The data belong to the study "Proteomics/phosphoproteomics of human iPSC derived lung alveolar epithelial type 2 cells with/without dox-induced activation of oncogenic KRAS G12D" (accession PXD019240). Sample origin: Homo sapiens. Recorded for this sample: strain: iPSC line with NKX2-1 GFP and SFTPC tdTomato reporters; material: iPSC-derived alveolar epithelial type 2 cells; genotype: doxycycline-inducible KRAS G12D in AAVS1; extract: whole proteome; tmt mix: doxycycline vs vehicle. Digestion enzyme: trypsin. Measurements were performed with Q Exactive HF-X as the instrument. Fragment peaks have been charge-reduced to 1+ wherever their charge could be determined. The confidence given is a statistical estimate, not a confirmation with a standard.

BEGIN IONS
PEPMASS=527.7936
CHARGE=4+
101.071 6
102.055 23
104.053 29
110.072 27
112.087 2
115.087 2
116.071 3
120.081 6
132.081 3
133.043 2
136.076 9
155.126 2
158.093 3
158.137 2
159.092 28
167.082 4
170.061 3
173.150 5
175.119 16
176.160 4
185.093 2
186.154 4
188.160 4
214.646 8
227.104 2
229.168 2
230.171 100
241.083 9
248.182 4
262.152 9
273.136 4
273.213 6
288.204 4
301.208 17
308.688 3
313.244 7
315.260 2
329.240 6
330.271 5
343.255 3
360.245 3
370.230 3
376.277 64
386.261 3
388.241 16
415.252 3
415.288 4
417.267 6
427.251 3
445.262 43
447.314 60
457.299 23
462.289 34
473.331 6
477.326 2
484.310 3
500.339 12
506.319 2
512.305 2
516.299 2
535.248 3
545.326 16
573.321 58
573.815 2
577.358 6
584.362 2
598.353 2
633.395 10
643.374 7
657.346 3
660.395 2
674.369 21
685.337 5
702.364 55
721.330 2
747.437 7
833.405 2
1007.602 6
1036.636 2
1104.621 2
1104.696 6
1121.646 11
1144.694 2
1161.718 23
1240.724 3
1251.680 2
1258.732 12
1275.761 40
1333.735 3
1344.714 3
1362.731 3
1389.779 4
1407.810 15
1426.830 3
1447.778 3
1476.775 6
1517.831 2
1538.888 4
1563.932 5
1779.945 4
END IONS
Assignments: {"376.277": "y1 +K(+229.16)", "447.314": "y2 +A", "633.395": "y3 +W", "747.437": "y4 +N", "1104.696": "y5 +K(+229.16)", "1161.718": "y6 +G", "1275.761": "y7 +N", "301.208": "b1 +(+229.16)-A", "388.241": "b2 +S", "445.262": "b3 +G", "573.321": "b4 +Q", "702.364": "b5 +E", "833.405": "b6 +M", "308.688": "y3-NH3²⁺", "1144.694": "y6-NH3", "1258.732": "y7-NH3", "1389.779": "y8-NH3", "1517.831": "y9-H2O", "370.230": "b2-H2O", "427.251": "b3-H2O", "685.337": "b5-NH3", "1344.714": "b9-NH3", "273.213": "a1", "360.245": "a2", "417.267": "a3", "545.326": "a4", "674.369": "a5", "415.288": "int(GK(+229.16))", "643.374": "int(NGK(+229.16)N)", "101.071": "immonium Q", "102.055": "immonium E", "104.053": "immonium M", "159.092": "immonium W", "230.171": "tag ion"}
Top candidate: (+229.16)-ASGQEMNGK(+229.16)NWAK(+229.16) - 0.99
Modified residues: a TMT 6/10/11-plex tag on the N-terminus, a TMT 6/10/11-plex tag on K9 and a TMT 6/10/11-plex tag on K13
Mass error: +0.0 ppm
Intensity explained: 66%
Backbone bonds with an ion: 12 of 12
Organism: Homo sapiens
Observed mass: 2107.145 Da
Order not fixed by the main ion series: none